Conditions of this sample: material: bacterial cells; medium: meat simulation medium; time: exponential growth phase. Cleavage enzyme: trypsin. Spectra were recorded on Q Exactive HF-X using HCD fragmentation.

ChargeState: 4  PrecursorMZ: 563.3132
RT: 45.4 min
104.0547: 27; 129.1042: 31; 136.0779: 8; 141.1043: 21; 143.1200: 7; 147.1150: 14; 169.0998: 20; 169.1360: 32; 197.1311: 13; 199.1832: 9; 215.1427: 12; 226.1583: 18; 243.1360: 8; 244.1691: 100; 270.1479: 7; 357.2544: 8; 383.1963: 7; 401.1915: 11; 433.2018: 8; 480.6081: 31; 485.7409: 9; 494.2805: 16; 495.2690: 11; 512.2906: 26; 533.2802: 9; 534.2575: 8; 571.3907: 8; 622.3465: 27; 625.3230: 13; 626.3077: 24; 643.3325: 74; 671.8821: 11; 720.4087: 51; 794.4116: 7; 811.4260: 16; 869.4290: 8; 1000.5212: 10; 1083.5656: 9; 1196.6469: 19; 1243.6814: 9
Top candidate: KNPATMPAPVGEYSHVTIIPK, probability 90%
Modifications: none | Molecular formula: C102H164N26O29S | Intensity explained: 85% | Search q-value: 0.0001 | From protein: RidA family protein (CNY62_07760, A0A1D2LKI5) | Protein positions: 7-27 | Taxon: Brochothrix thermosphacta
Ions assigned: [(104.0547, "immonium M"), (129.1042, "y_1-H2O"), (136.0779, "immonium Y"), (141.1043, "int PA-CO"), (147.1150, "y_1"), (169.0998, "int PA"), (169.1360, "int PV-CO"), (197.1311, "int PV"), (215.1427, "int TI"), (226.1583, "y_2-H2O"), (244.1691, "y_2"), (270.1479, "int PAT"), (357.2544, "y_3"), (383.1963, "int PVGE"), (401.1915, "int PATM"), (480.6081, "y_13+++"), (494.2805, "b_5-H2O"), (495.2690, "b_10-H2O++"), (512.2906, "b_5"), (571.3907, "y_5"), (622.3465, "y_11++"), (625.3230, "b_6-H2O"), (626.3077, "b_6-NH3"), (643.3325, "b_6"), (671.8821, "y_12++"), (720.4087, "y_13++"), (811.4260, "b_8"), (1243.6814, "y_11")]